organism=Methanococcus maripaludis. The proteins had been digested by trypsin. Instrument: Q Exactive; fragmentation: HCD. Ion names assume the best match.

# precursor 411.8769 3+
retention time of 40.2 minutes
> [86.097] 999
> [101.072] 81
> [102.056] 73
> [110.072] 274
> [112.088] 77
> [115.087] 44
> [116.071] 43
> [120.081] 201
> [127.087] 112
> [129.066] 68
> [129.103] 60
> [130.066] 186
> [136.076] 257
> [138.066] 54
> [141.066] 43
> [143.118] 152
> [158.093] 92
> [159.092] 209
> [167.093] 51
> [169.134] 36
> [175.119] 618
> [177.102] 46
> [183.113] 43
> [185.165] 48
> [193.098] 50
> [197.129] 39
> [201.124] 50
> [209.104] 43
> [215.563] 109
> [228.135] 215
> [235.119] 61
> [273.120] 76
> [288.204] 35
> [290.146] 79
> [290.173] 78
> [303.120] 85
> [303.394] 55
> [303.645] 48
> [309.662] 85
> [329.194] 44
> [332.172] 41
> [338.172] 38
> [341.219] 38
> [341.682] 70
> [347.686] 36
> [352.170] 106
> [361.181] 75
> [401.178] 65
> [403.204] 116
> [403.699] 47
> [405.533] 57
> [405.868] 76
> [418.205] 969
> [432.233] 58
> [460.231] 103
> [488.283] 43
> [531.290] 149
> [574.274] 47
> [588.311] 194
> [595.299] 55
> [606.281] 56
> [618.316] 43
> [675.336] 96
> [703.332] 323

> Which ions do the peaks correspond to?
- imm(L/I), 86.097
- internal-AG-CO, 101.072
- imm(H), 110.072
- imm(R-NH3), 112.088
- internal-AG, 129.066
- y1-NH3, 158.093
- imm(W), 159.092
- y1, 175.119
- b2-H2O, 177.102
- internal-HA, 209.104
- internal-GLG, 228.135
- internal-PH, 235.119
- y2-NH3, 273.120
- y2, 290.146
- b3, 332.172
- b7(2+), 352.170
- y3, 361.181
- y4-NH3, 401.178
- parent-H2O(3+), 405.868
- y4, 418.205
- a5, 432.233
- b5, 460.231
- y5, 531.290
- y6, 588.311
- internal-PHAGWG, 606.281
- a7, 675.336
- b7, 703.332

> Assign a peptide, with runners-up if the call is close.
PPHAGWGLGADR, very high

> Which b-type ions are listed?
b3, b5 and b7.

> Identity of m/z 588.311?
m/z 588.311 is due to y6, that is, the last 6 residues (GLGADR), charge 1+.

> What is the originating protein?
Aspartate--tRNA(Asp/Asn) ligase (aspS, Q6LWU0), residues 401 to 412.

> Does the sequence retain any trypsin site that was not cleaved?
It has none.